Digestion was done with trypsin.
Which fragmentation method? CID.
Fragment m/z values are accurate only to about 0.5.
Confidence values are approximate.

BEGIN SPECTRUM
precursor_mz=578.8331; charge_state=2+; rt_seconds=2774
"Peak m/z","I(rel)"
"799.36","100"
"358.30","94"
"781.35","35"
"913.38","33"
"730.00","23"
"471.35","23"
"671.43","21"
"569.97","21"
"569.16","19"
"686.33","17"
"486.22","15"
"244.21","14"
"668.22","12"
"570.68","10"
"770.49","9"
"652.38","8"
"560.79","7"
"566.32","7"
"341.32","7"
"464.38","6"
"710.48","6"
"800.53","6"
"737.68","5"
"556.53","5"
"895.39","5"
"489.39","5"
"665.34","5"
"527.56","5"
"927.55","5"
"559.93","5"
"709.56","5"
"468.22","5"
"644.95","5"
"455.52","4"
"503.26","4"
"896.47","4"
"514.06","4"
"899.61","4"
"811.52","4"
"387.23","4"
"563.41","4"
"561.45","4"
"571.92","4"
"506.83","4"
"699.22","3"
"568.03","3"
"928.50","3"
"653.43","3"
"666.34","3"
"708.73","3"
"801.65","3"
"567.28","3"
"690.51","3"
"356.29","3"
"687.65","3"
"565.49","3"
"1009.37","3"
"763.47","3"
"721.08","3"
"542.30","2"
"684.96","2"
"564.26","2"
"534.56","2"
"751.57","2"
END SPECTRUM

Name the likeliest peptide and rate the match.
GSLEVTVLNPK, probability 99%

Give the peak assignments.
244.21 y2, 358.30 y3, 471.35 y4, 671.43 y6, 770.49 y7, 899.61 y8, 387.23 b4, 486.22 b5, 686.33 b7, 799.36 b8, 913.38 b9, 468.22 b5-H2O, 569.16 b6-H2O, 668.22 b7-H2O, 781.35 b8-H2O, 569.97 prec-H2O++, 800.53 b8 isotope

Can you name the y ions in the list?
y2, y3, y4, y6, y7 and y8.

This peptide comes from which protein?
Filamin-C (CGI_10003521, K1PW06), residues 365 to 375 (not unique: other genes encoding it, 3).